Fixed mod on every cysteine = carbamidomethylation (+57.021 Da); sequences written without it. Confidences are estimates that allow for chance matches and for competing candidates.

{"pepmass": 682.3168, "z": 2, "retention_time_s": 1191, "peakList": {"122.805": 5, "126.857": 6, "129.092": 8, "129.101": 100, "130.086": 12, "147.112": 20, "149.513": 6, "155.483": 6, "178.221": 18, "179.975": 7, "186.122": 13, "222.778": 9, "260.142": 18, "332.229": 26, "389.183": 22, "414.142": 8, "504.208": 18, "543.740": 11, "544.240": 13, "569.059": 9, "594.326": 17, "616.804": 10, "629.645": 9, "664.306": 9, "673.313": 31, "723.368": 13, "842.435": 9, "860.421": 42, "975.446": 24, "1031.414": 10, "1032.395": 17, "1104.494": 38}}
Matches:
1. MKEN(deam)HEFDGKK [0.99]
Formula: C58H90N16O20S; Calculated monoisotopic mass: 1362.6238 Da; Precursor mass error: -3.5 ppm; Cleavages seen: 8 of 10; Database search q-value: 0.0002; Taxon: Homo sapiens; Residues the ladder does not order: F7-D8, G9-K10
Ion assignments:
* 147.112 = y1
* 332.229 = y3
* 594.326 = y5
* 723.368 = y6
* 860.421 = y7
* 975.446 = y8
* 1104.494 = y9
* 616.804 = y10(2+)
* 260.142 = b2
* 389.183 = b3
* 504.208 = b4
* 1032.395 = b8
* 129.101 = y1-H2O
* 130.086 = y1-NH3
* 543.740 = y9-H2O(2+)
* 544.240 = y9-NH3(2+)
* 673.313 = p-H2O(2+)
* 186.122 = internal-GK

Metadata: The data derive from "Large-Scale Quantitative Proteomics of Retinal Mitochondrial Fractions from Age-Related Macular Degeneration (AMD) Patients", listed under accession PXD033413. The sample analysed here came from Homo sapiens. For digestion, trypsin was used. Source instrument: Orbitrap Fusion Lumos.